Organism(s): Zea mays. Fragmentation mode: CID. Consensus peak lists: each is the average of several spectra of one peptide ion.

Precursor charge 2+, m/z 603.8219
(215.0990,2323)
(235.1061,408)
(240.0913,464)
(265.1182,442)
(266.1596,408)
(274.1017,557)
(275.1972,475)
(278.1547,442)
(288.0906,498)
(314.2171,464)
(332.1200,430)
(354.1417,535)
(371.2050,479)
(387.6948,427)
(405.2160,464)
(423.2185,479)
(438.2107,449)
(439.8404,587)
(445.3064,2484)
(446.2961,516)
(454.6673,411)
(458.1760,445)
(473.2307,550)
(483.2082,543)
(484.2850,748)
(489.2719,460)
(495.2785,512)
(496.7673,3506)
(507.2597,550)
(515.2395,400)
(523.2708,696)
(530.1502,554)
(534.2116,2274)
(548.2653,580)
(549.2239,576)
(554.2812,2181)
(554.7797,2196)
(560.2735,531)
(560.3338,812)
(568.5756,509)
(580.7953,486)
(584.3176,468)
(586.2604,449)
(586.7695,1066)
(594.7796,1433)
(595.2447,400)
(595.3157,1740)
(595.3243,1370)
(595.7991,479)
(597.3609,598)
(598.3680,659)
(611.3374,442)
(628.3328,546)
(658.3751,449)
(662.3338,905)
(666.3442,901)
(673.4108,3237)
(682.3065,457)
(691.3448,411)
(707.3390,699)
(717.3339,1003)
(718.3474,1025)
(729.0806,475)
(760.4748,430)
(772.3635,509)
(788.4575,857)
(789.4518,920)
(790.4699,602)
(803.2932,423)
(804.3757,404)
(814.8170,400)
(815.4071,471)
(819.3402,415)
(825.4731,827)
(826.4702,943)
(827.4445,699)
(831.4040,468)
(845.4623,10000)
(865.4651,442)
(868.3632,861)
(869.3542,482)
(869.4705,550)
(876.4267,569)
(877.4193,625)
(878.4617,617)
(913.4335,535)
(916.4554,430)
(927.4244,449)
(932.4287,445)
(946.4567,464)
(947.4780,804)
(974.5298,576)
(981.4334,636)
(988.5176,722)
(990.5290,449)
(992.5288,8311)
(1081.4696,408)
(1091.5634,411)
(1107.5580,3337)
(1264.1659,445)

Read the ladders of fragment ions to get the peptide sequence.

A precursor at m/z 603.8219 with charge 2+ means a neutral mass of 1205.629 Da.

From the C-terminus, the y series, with water plus one proton (19.018) as its origin:
y(n) 445.3064: +426.2886 = unidentified residues
y(n) 560.3338: +115.0274 = D
y(n) 673.4108: +113.0770 = L/I
y(n) 845.4623: +172.0515 = tentatively D + G, order unknown
y(n) 992.5288: +147.0665 = F
y(n) 1107.5580: +115.0292 = D
Last y -> MH+ (whole peptide): 99.08 = V

b series, read from the N-terminus, starting from a proton (1.007):
b2 215.0990: +214.0917 = tentatively D + V, order unknown
b(n) 534.2116: +319.1126 = unidentified residues
b(n) 819.3402: +285.1286 = tentatively E + R, or V + W, order unknown
b(n) 932.4287: +113.0885 = L/I
Last b ion to whole peptide (MH+, less water): 256.20 = possibly K + K

From b 819.3402, y 445.3064 and the neutral mass: 57.00 = G

Combined: VDF[172.0515 Da]LDGL[256.20 Da]. These steps give only the mass of each gap. I and L are not distinguished.

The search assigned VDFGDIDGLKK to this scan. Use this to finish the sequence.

172.0515 = GD (calculated 172.048)
256.20 = KK (calculated 256.190)
Its calculated mass is 1205.629 Da, and the precursor gives 1205.629.

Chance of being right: 0.99
Matched peaks: 215.0990 b(2), 445.3064 y(4), 496.7673 y(9)^2, 534.2116 b(5), 554.2812 y(10)^2, 554.7797 y(10)^2 13C, 560.3338 y(5), 673.4108 y(6), 819.3402 b(8), 827.4445 y(8)-18, 845.4623 y(8), 932.4287 b(9), 974.5298 y(9)-18, 992.5288 y(9), 1107.5580 y(10)